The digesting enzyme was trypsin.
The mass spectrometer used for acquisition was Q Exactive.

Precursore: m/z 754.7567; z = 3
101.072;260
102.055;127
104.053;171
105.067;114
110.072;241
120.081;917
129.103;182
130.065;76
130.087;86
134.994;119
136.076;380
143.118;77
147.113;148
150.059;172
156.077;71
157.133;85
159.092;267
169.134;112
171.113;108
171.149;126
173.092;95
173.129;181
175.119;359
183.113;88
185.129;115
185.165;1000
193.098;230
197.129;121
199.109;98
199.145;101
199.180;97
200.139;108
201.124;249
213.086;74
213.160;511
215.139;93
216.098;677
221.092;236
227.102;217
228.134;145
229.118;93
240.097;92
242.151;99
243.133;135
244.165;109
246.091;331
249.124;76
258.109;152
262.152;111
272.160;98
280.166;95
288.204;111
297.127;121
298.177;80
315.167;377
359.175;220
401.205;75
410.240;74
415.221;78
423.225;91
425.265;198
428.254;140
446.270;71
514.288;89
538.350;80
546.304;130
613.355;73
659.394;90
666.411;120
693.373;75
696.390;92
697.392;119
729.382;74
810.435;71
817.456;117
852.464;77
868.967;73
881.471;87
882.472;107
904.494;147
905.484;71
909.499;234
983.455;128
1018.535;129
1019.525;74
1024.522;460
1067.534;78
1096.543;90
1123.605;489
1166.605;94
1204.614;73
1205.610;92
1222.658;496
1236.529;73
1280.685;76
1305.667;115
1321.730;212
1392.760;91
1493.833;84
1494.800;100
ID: LVSQVLETAVVVDNEQIHLR
Chance of being right: 0.99
Mods: none | Elemental formula: C99H168N28O32 | Cleavages seen: 14 of 19 | Order taken from the database: L1-V2, S3-Q4, V5-E7, N14-E15
Fragment assignments:
m/z 101.072: imm(Q)
m/z 102.055: imm(E)
m/z 110.072: imm(H)
m/z 175.119: y1+
m/z 185.165: a2+
m/z 213.160: b2+
m/z 272.160: internal TAV
m/z 288.204: y2+
m/z 315.167: internal VSQ
m/z 401.205: internal ETAV
m/z 410.240: b4-H2O+
m/z 415.221: internal LETA
m/z 425.265: y3+
m/z 428.254: b4+
m/z 538.350: y4+
m/z 666.411: y5+
m/z 909.499: y7+
m/z 1024.522: y8+
m/z 1123.605: y9+
m/z 1205.610: y10-NH3+
m/z 1222.658: y10+
m/z 1321.730: y11+
m/z 1392.760: y12+
m/z 1493.833: y13+